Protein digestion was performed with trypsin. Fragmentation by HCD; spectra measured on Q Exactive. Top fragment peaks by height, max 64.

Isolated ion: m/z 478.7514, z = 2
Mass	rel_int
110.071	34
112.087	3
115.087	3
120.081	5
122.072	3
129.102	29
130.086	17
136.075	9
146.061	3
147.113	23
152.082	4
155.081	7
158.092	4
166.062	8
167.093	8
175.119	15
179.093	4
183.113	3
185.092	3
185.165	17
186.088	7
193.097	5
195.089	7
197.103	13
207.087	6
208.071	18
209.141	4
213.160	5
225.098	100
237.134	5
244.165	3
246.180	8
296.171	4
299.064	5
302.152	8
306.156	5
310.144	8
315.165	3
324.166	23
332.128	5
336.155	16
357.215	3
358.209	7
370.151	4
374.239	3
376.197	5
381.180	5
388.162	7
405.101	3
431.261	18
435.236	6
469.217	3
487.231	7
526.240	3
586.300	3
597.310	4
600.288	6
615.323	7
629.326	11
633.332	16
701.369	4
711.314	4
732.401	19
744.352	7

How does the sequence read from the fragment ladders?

Precursor m/z 478.7514, charge 2+, neutral mass 955.488 Da.

From a start of water plus a proton (19.018), the y ions read from the C-terminal end:
y1 147.113: +128.095 = K
y2 246.180: +99.067 = V
y3 374.239: +128.059 = Q
y4 431.261: +57.022 = G
y 633.332: +202.071 = perhaps A + M, or D + S (order unknown)
y 732.401: +99.069 = V
Remainder from the last y ion to MH+: 224.09 = perhaps H + S (order unknown)

From the N-terminus, the b series, with one proton (1.007) as its origin:
b2 225.098: +224.091 = perhaps H + S (order unknown)
b3 324.166: +99.068 = V
b 526.240: +202.074 = perhaps A + M, or D + S (order unknown)
b 711.314: +185.074 = perhaps A + N, or G + Q (order unknown)
Remainder from the last b ion to MH+ minus water: 227.17 = perhaps K + V (order unknown)

That gives [224.091]V[202.074]GQVK; these steps do not settle the rest.

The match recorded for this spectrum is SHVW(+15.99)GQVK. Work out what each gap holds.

224.091 = SH (calculated 224.091)
202.074 = W(+15.99) (calculated 202.074)
Calculated mass 955.488 Da; observed 955.488 Da.

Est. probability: 90%
Annotated peaks: 225.098: b2, 110.071: imm(H), 129.102: y1-H2O, 147.113: y1, 324.166: b3, 732.401: y6, 431.261: y4, 130.086: y1-NH3, 633.332: y5, 197.103: a2, 246.180: y2, 302.152: int(VW(+15.99)), 388.162: int(W(+15.99)GQ), 186.088: int(GQ), 487.231: int(VW(+15.99)GQ), 435.236: y7++, 207.087: b2-H2O, 306.156: b3-H2O, 237.134: int(HV), 296.171: a3, 711.314: b6, 158.092: int(GQ-CO), 209.141: int(HV-CO), 526.240: b4, 357.215: y3-NH3, 374.239: y3